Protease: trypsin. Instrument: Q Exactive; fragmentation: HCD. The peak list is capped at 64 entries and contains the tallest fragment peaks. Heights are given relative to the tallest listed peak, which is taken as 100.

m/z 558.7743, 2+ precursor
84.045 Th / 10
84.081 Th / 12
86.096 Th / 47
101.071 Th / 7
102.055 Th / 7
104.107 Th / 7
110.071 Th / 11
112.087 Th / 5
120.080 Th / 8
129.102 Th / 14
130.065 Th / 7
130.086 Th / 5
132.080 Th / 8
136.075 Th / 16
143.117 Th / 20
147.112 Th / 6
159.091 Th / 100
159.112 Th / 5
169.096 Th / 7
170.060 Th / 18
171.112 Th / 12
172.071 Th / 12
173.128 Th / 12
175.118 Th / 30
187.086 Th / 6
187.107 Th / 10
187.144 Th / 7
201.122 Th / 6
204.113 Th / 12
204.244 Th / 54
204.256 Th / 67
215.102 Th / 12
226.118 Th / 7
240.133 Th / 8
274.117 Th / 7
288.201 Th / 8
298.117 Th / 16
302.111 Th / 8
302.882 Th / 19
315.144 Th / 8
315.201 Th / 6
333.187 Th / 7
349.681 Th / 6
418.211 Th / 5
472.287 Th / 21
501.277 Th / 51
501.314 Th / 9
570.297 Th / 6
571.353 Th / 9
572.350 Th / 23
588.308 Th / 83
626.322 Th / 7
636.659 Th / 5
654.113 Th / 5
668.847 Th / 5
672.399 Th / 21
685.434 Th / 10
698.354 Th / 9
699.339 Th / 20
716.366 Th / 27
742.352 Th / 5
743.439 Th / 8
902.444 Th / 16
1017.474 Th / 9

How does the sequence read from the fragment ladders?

Precursor neutral mass is 1115.534 Da (m/z 558.7743, charge state 2+).

y ladder (C-terminus first), start = water + proton (19.018):
y1 175.118: +156.100 = R
y3 333.187: +158.069 = tentatively A + S, or G + T, order unknown
y5 501.277: +168.090 = tentatively A + P, order unknown
y6 588.308: +87.031 = S
y7 716.366: +128.058 = Q
y8 902.444: +186.078 = W
y9 1017.474: +115.030 = D
Whole peptide (MH+) minus the last y ion: 99.07 = V

That gives VDWQS[168.090][158.069]R; these steps do not settle the rest.

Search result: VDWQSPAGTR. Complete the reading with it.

- PA: calculated 168.090, observed 168.090
- GT: calculated 158.069, observed 158.069
The peptide's calculated mass is 1115.536 Da.

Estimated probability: 99%
Peak assignments:
y1	175.118
y3	333.187
y5	501.277
y6	588.308
y7	716.366
y8	902.444
y9	1017.474
b2	215.102
y6-H2O	570.297
y7-H2O	698.354
y7-NH3	699.339
y7-H2O 2+	349.681
a2	187.107
int PAG	226.118
Q-NH3 immonium	84.045
Q immonium	101.071
R-NH3 immonium	112.087
W immonium	159.091